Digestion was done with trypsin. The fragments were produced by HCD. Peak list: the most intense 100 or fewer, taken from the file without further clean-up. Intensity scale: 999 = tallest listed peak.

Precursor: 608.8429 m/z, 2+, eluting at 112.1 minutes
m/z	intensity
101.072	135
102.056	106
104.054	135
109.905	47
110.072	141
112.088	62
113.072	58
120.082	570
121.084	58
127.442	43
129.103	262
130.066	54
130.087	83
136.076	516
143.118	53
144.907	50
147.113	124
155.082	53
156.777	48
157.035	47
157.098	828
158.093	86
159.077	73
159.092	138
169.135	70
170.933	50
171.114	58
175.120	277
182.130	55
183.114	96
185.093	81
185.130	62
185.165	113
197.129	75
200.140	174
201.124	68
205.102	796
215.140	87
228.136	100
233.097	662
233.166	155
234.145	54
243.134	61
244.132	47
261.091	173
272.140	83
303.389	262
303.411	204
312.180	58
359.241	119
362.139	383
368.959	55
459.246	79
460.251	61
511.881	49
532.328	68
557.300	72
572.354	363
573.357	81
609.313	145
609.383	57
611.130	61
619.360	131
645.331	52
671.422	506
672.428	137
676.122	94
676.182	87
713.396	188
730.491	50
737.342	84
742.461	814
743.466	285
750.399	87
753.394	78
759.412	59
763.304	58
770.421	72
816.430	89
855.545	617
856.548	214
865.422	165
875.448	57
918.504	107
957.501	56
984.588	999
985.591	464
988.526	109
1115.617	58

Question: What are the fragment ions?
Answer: 175.120: y1 +R | 359.241: y3 +LA | 572.354: y5 +NV | 671.422: y6 +V | 742.461: y7 +A | 855.545: y8 +L | 984.588: y9 +E | 233.097: b2 +TM | 362.139: b3 +E | 645.331: b6 +LAV | 158.093: y1-NH3 | 205.102: a2 | 143.118: internal-AV-CO | 171.114: internal-AV | 185.130: internal-LA | 215.140: internal-EL-CO | 243.134: internal-EL | 261.091: internal-ME | 102.056: immonium E | 104.054: immonium M | 112.088: immonium R-NH3 | 573.357: y5 iso1 | 672.428: y6 iso1 | 743.466: y7 iso1 | 856.548: y8 iso1 | 985.591: y9 iso1

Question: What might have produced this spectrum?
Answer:
1. TMELAVNVLAR - 0.99

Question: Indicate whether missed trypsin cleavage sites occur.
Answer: Missed sites: 0.

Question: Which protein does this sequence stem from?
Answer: AarF domain-containing kinase 1 (Adck1, Q9W133), residues 193 to 203.

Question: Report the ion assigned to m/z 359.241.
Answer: mz=359.241; ion=y3; description=the last 3 residues (LAR), charge 1+

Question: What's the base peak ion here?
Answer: Ion: y9. m/z: 984.588. Corresponds to the last 9 residues (ELAVNVLAR), charge 1+.